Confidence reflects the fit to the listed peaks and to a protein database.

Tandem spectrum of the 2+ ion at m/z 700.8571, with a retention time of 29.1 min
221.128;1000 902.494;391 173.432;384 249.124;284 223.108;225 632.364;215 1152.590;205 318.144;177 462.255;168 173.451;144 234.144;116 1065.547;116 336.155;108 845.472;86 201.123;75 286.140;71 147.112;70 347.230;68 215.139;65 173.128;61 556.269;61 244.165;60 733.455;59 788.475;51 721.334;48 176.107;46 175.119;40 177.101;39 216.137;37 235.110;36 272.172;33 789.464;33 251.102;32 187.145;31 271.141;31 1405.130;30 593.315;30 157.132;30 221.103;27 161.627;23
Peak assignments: 147.112: y1, 234.144: y2, 347.230: y3, 462.255: y4, 632.364: y6, 845.472: y9, 902.494: y10, 1065.547: y11, 1152.590: y12, 249.124: b2, 336.155: b3, 216.137: y2-H2O, 318.144: b3-H2O, 221.128: a2, 173.128: int. IS-CO, 201.123: int. IS, 223.108: int. SY-CO, 235.110: int. FS, 251.102: int. SY, 271.141: int. GGGV, 286.140: int. GID
Sequence: TFSYGGGVGIDISK
Certainty: confident
Mods: none
Chemical formula: C63H97N15O21
Calculated monoisotopic mass: 1399.6983 Da
Precursor error: +0.9 ppm
Share of listed intensity explained: 74%
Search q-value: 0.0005
Source protein: Vitamin B12-dependent ribonucleotide reductase (CD630_12610, Q18BC3)
Neutral mass: 1399.700 Da
Order taken from the database: T1-F2, G6-V8, G9-I10

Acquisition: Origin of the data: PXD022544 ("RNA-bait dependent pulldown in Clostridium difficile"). Sample species: Clostridioides difficile 630. Experimental condition: strain: 630; material: cell lysate; extract: RNA-bait pull-down eluate (streptavidin beads). Proteolysis: trypsin. Instrument and fragmentation method: Orbitrap Fusion, HCD.